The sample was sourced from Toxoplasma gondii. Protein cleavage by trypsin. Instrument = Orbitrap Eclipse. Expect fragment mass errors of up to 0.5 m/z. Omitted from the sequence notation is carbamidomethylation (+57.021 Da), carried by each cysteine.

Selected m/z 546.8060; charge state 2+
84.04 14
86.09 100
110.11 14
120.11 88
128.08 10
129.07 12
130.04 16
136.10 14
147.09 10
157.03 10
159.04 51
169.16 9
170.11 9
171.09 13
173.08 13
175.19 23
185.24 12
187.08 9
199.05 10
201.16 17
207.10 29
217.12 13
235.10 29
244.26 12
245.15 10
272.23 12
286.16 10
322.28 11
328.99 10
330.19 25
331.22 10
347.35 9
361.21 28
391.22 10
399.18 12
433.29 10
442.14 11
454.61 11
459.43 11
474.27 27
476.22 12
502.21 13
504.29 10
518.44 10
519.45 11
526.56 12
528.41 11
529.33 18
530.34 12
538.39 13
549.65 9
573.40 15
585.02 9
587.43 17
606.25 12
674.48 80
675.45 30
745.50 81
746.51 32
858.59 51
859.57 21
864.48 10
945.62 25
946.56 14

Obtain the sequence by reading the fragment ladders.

The 2+ precursor ion, m/z 546.8060, has neutral mass 1091.597 Da.

From the C-terminus, the y series, with water plus one proton (19.018) as its origin:
y1 175.19: +156.17 = R
y? 361.21: +186.02 = possibly W, or A + D, or E + G, or S + V
y? 474.27: +113.06 = L/I
y? 587.43: +113.16 = L/I
y? 674.48: +87.05 = S
y? 745.50: +71.02 = A
y? 858.59: +113.09 = L/I
y? 945.62: +87.03 = S
Last y ion to whole peptide (MH+): 146.98 = F

Reading, N- to C-terminus: FSLASLL(186.02 Da)R (unresolved stretches are given as masses). L = Leu or Ile.

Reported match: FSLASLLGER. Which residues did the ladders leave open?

Gap 186.02 -> GE (186.064)
The whole peptide comes to 1091.598 Da, against 1091.597 measured.

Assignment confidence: firm
Peak identities:
86.09 → L/I immonium
175.19 → y1
207.10 → a2
217.12 → b2-H2O
235.10 → b2
330.19 → b3-H2O
361.21 → y3
391.22 → a4
474.27 → y4
587.43 → y5
674.48 → y6
675.45 → y6 13C
745.50 → y7
746.51 → y7 13C
858.59 → y8
859.57 → y8 13C
945.62 → y9
946.56 → y9 13C